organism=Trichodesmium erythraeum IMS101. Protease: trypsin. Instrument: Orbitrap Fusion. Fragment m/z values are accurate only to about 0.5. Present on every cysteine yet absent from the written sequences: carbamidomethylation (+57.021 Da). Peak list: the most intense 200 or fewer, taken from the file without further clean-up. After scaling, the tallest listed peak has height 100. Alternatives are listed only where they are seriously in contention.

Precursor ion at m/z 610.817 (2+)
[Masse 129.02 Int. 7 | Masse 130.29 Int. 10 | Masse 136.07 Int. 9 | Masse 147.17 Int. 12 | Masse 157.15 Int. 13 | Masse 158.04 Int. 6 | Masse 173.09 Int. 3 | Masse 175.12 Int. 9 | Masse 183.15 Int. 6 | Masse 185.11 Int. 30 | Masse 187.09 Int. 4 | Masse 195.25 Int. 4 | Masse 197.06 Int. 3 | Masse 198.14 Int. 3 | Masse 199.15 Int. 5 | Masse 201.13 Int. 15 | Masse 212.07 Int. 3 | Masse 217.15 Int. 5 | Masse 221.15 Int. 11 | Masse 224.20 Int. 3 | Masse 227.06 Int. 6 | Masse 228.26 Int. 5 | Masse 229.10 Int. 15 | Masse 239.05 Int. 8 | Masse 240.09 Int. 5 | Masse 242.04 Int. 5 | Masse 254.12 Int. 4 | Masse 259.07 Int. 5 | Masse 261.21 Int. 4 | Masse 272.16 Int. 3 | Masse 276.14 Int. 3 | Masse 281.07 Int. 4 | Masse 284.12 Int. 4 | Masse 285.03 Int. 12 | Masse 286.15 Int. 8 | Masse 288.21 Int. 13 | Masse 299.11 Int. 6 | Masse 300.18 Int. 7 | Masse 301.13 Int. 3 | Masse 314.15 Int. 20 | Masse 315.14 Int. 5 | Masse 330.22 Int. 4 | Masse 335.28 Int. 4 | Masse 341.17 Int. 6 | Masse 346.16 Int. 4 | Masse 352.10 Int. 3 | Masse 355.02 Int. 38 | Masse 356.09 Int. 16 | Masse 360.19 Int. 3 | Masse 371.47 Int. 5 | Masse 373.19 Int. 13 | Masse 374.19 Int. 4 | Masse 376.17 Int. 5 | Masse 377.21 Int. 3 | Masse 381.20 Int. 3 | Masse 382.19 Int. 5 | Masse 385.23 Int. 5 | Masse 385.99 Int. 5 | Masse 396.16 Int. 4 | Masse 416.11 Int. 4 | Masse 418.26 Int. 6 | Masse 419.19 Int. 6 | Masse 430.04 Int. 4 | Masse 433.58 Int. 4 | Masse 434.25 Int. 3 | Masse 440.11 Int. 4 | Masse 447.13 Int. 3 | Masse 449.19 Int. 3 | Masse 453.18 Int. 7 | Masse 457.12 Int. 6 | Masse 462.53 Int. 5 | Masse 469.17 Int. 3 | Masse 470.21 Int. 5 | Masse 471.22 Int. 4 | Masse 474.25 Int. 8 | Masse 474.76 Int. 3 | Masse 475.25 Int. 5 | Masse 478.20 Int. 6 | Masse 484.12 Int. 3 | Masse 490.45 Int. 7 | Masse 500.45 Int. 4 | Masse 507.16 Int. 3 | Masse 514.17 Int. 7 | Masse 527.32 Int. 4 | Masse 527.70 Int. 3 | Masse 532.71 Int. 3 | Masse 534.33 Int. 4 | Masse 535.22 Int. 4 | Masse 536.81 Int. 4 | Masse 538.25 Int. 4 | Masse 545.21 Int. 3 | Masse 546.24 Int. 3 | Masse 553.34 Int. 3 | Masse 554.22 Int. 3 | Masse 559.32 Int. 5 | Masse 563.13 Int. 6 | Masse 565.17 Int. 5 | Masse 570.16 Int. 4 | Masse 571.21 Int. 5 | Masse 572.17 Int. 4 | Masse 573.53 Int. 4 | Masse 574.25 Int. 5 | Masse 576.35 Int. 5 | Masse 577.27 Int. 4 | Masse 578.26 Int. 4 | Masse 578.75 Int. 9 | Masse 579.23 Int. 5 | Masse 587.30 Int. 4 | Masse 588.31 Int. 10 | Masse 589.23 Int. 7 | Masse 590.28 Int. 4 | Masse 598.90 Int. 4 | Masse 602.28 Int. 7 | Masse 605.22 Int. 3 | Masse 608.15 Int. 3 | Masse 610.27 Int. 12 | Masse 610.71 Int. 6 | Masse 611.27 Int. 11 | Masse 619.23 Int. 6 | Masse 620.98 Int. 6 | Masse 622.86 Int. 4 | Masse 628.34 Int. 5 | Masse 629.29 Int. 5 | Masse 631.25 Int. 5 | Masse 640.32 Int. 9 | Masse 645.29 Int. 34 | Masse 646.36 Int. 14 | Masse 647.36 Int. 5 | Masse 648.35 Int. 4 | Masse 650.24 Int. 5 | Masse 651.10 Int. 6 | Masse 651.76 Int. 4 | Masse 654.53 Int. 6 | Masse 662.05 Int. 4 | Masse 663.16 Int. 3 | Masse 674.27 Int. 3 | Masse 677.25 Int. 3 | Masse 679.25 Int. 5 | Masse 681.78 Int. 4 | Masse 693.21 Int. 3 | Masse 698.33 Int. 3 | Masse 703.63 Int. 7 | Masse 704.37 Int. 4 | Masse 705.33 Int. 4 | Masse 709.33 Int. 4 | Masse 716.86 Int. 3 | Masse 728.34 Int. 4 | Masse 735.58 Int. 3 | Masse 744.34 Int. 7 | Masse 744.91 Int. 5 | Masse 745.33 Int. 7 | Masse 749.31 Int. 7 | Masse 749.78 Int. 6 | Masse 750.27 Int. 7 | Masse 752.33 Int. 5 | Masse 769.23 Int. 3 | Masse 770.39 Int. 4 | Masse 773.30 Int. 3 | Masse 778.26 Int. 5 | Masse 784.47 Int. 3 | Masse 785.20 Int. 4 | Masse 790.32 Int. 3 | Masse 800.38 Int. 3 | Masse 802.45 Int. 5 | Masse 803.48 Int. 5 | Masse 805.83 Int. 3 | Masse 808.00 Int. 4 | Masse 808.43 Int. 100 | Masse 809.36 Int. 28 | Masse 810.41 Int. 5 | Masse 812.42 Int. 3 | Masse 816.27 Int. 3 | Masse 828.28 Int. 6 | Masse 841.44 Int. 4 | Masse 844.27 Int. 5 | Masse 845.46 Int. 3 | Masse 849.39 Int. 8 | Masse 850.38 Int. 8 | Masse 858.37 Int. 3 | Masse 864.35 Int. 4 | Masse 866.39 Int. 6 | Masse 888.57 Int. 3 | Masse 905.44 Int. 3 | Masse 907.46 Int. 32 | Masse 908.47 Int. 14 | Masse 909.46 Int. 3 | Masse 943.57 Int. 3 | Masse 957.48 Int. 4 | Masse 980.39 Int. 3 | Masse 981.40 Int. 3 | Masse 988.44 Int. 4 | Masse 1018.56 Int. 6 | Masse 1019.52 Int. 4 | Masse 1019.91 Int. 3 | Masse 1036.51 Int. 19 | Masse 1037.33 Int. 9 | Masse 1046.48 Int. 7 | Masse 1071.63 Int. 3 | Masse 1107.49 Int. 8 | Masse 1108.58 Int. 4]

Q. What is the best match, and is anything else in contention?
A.
1. LAEVYGNGEIR | 0.99

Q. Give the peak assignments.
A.
m/z 136.07: imm. Y
m/z 157.15: a2 or y1-H2O
m/z 175.12: y1
m/z 185.11: b2
m/z 288.21: y2
m/z 314.15: b3
m/z 385.23: a4
m/z 474.25: y4
m/z 576.35: b5
m/z 588.31: y5
m/z 645.29: y6
m/z 646.36: y6 isotope
m/z 808.43: y7
m/z 809.36: y7 isotope
m/z 907.46: y8
m/z 908.47: y8 isotope
m/z 1036.51: y9
m/z 1037.33: y9 isotope
m/z 1046.48: b10
m/z 1107.49: y10
m/z 1108.58: y10 isotope

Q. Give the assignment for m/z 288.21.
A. m/z: 288.21 | Ion: y2 | Description: the last 2 residues (IR), charge 1+

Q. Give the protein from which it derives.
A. Assimilatory nitrite reductase (Ferredoxin) (Tery_1068, Q116Y7), residues 343 to 353.